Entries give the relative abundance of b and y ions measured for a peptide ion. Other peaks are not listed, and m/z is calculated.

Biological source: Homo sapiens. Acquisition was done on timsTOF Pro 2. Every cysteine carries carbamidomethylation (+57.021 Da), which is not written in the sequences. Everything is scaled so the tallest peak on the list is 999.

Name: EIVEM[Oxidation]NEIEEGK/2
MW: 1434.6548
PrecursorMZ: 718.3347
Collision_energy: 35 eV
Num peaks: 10
243.134 714 b2+
333.177 999 y3+
342.202 602 b3+
462.219 523 y4+
471.245 159 b4+
575.304 159 y5+
618.280 714 b5+
818.389 333 y7+
965.424 174 y8+
1094.467 206 y9+

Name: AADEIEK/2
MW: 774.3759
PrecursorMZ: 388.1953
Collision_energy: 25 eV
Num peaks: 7
258.108 813 b3+
276.155 773 y2+
387.151 440 b4+
389.239 679 y3+
518.282 573 y4+
633.309 999 y5+
704.346 586 y6+

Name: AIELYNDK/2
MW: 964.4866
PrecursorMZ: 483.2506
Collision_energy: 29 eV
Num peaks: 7
262.140 173 y2+
314.171 143 b3+
376.183 309 y3+
539.246 441 y4+
652.330 257 y5+
781.373 999 y6+
894.457 95 y7+

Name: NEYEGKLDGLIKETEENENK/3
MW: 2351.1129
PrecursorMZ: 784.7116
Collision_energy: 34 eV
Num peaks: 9
244.093 816 b2+
407.156 279 b3+
536.199 500 b4+
617.302 382 y10++
908.968 463 y16++
973.489 999 y17++
1055.021 316 y18++
1119.542 441 y19++
1120.512 485 y9+

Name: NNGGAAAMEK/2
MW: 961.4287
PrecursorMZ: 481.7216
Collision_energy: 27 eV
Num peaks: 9
407.196 131 y3+
478.233 999 y4+
549.270 630 y5+
620.307 131 y6+
677.329 333 y7+
687.288 250 b8+
734.350 285 y8+
816.331 131 b9+
848.393 404 y9+

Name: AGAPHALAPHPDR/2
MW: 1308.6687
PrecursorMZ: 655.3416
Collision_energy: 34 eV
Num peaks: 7
387.199 699 y3+
621.310 849 y5+
689.373 275 b8+
692.347 699 y6+
805.432 549 y7+
876.469 999 y8+
1013.528 674 y9+

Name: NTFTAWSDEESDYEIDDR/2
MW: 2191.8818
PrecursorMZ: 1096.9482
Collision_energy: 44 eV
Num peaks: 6
405.173 999 y3+
464.214 357 b4+
518.257 945 y4+
535.251 482 b5+
647.299 785 y5+
721.330 392 b6+